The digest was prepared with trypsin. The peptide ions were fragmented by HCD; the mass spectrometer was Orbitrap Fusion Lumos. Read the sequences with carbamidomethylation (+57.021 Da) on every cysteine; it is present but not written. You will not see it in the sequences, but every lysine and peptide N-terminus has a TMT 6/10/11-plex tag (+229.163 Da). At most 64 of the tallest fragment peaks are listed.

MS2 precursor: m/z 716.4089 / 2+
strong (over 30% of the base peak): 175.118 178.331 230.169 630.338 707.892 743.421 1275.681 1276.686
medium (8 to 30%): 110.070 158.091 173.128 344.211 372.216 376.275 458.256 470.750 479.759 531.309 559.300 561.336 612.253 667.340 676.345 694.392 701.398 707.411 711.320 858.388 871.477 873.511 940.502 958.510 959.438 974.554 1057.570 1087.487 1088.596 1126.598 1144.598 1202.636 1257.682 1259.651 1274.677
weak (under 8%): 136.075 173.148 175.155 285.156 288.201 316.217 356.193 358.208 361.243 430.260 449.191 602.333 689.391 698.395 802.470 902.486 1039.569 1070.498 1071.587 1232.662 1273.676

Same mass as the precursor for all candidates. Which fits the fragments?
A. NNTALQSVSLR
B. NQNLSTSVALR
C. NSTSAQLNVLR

Best fit: A

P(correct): 99%
Interpreted peaks:
175.118: y1
288.201: y2
561.336: y5
689.391: y6
802.470: y7
873.511: y8
974.554: y9
1088.596: y10
344.211: b1
458.256: b2
559.300: b3
630.338: b4
743.421: b5
871.477: b6
958.510: b7
1057.570: b8
1144.598: b9
1257.682: b10
158.091: y1-NH3
358.208: y3-NH3
1071.587: y10-NH3
940.502: b7-H2O
1039.569: b8-H2O
1126.598: b9-H2O
316.217: a1
430.260: a2
531.309: a3
707.892: p-NH3++
230.169: intact tag